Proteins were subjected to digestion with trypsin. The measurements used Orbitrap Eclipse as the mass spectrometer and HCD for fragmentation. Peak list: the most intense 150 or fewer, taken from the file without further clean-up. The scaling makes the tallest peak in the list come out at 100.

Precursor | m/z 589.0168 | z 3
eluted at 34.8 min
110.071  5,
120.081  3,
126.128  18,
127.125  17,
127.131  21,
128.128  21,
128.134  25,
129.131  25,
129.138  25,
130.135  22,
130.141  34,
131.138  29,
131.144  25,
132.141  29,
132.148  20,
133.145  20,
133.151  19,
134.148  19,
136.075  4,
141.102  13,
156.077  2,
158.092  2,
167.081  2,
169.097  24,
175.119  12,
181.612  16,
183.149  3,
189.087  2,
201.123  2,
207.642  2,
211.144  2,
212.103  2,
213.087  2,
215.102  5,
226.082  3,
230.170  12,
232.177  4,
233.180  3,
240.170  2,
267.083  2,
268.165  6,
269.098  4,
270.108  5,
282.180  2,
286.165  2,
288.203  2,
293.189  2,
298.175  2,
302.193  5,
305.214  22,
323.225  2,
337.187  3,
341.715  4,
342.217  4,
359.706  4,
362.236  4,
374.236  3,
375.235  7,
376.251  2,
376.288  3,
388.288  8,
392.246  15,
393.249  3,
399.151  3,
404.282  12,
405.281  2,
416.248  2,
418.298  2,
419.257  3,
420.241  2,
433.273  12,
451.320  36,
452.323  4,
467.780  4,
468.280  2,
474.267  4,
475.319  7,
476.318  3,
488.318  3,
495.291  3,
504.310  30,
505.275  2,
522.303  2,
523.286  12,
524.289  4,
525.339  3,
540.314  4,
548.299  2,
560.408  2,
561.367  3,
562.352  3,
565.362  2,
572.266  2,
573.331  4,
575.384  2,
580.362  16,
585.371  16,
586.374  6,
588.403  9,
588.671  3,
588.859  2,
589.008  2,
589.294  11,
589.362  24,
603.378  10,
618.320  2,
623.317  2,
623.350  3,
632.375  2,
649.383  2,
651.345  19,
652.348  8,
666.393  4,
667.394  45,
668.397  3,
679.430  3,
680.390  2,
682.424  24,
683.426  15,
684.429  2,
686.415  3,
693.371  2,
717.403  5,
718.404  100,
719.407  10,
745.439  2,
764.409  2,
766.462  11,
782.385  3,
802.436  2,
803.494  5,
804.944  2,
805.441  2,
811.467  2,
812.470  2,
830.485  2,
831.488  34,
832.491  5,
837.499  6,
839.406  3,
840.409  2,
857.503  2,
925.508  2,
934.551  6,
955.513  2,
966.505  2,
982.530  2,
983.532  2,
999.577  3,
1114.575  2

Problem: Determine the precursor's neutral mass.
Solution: The calculation (m/z − 1.00728) × 3 returns 1764.029 Da.

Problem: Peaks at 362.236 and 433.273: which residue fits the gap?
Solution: The observed gap, 71.037, agrees with the residue mass of alanine (A), 71.037.

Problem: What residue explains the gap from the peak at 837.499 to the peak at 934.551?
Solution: The gap is 97.052, which matches proline (P), residue mass 97.053.

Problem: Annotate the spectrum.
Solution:
m/z 451.32: y(1)
m/z 580.36: y(2)
m/z 667.39: y(3)
m/z 766.46: y(4)
m/z 837.50: y(5)
m/z 419.26: y(5)^2+
m/z 934.55: y(6)
m/z 467.78: y(6)^2+
m/z 362.24: b(1)
m/z 433.27: b(2)
m/z 504.31: b(3)
m/z 603.38: b(4)
m/z 718.40: b(5)
m/z 831.49: b(6)
m/z 999.58: b(8)
m/z 562.35: y(2)-H2O
m/z 649.38: y(3)-H2O
m/z 585.37: b(4)-H2O
m/z 575.38: a(4)
m/z 803.49: a(6)
m/z 141.10: int PA-CO
m/z 169.10: int PA
m/z 183.15: int LP-CO
m/z 211.14: int LP
m/z 215.10: int VD
m/z 268.17: int PAV
m/z 282.18: int LPA
m/z 305.21: whole tag
m/z 126.13: reporter ion
m/z 127.13: reporter ion
m/z 127.13: reporter ion
m/z 128.13: reporter ion
m/z 128.13: reporter ion
m/z 129.13: reporter ion
m/z 129.14: reporter ion
m/z 130.14: reporter ion
m/z 130.14: reporter ion
m/z 131.14: reporter ion
m/z 131.14: reporter ion
m/z 132.14: reporter ion
m/z 132.15: reporter ion
m/z 133.15: reporter ion
m/z 133.15: reporter ion
m/z 134.15: reporter ion
m/z 452.32: y(1) 13C
m/z 468.28: y(6)^2+ 13C
m/z 586.37: b(4)-H2O 13C
m/z 668.40: y(3) 13C
m/z 719.41: b(5) 13C
m/z 832.49: b(6) 13C

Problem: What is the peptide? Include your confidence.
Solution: (+304.21)-GAAVDLPAVSEK(+304.21)
Reliability: very high

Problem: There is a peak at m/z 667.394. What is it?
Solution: m/z 667.394, ion y(3), the last 3 residues (SEK), charge 1+.

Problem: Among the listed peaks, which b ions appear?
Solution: b1, b2, b3, b4, b5, b6 and b8.